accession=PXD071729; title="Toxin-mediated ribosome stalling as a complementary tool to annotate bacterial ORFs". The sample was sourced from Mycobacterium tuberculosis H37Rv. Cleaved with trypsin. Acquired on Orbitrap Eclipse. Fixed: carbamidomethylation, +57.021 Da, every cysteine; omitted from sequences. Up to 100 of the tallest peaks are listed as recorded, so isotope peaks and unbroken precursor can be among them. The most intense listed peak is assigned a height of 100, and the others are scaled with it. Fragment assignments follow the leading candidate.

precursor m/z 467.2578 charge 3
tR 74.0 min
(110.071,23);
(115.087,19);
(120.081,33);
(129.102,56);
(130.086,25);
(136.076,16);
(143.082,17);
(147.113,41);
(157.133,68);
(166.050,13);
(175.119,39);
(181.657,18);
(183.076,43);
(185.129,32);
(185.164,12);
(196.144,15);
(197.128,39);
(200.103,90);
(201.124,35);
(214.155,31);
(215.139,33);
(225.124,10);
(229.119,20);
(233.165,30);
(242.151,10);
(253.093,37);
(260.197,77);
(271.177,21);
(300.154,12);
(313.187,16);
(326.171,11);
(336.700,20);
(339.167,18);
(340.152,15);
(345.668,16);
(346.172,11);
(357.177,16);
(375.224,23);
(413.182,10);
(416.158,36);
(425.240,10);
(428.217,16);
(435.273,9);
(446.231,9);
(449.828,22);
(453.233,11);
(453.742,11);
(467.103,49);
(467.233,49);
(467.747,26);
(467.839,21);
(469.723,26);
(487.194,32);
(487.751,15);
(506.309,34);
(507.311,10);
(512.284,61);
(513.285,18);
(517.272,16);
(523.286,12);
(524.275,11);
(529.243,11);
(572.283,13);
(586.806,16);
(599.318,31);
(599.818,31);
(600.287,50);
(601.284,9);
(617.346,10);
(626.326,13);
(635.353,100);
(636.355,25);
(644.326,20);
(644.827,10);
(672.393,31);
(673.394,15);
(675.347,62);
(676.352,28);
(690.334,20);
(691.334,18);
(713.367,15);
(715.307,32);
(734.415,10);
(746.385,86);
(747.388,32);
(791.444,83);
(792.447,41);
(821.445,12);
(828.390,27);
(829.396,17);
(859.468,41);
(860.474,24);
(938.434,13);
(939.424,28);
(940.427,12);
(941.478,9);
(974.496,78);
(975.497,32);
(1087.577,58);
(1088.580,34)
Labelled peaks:
y1 147.113
y2 260.197
y3 375.224
y4 512.284
y5 675.347
y6 746.385
y7 859.468
y8 974.496
y8^2+ 487.751
y9 1087.577
b2 185.129
b3 313.187
y1-18 129.102
y1-17 130.086
y10-18^2+ 599.318
b5-18 523.286
b5-17 524.275
a2 157.133
int DLA 300.154
int QLD 357.177
int YHD 416.158
int AQLD 428.217
int AYHD 487.194
int YHDI 529.243
imm(H) 110.071
imm(Y) 136.076
y4 isotope 513.285
y10-18^2+ isotope 599.818
y5 isotope 676.352
y6 isotope 747.388
y7 isotope 860.474
y8 isotope 975.497
y9 isotope 1088.580
Match: IAQLDLAYHDIK
Confidence in the match: almost certain, 99%
Mods: none
Chemical formula: C64H102N16O19
Mass error: +0.6 ppm
Intensity explained: 42%
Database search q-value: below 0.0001
Residues whose order the peaks leave open: I1-A2